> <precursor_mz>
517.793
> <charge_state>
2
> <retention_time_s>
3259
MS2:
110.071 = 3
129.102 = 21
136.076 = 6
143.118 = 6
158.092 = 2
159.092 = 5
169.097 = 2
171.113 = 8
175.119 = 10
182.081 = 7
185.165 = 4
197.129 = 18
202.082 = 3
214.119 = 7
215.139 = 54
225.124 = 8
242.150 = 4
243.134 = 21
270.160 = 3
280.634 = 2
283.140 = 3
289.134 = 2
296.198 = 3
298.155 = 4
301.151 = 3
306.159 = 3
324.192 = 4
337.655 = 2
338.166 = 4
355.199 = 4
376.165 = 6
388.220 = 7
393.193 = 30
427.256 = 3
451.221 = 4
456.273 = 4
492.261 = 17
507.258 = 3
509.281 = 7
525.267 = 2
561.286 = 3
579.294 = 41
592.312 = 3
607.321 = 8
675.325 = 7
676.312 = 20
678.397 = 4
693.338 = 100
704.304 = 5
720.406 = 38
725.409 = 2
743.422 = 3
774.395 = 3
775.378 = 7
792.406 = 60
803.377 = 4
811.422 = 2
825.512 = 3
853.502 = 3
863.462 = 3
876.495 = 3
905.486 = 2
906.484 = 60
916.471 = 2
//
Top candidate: KWLRPTAY (high)
PTMs: none
Elemental formula: C50H75N13O11
Bonds covered: 5 of 7
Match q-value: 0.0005
Source protein: Possible iron-regulated short-chain dehydrogenase/reductase (Rv3224, O05842)
Position in protein: 155-162
Organism: Mycobacterium tuberculosis
Observed mass: 1033.571 Da
Cleavage: one end was not made by the enzyme
Order not fixed by the main ion series: P5-A7
Peak identities: 136.08 imm Y; 159.09 imm W; 182.08 y1; 298.16 b2-NH3; 427.26 b7²⁺; 451.22 y4; 456.27 internal WLR; 509.28 precursor-NH3²⁺; 607.32 y5; 720.41 y6; 825.51 a7; 853.50 b7; 906.48 y7

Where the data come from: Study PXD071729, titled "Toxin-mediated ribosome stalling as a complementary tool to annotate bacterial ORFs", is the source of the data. The sample analysed here came from Mycobacterium tuberculosis H37Rv. Digest: trypsin. For these measurements the instrument was Orbitrap Eclipse.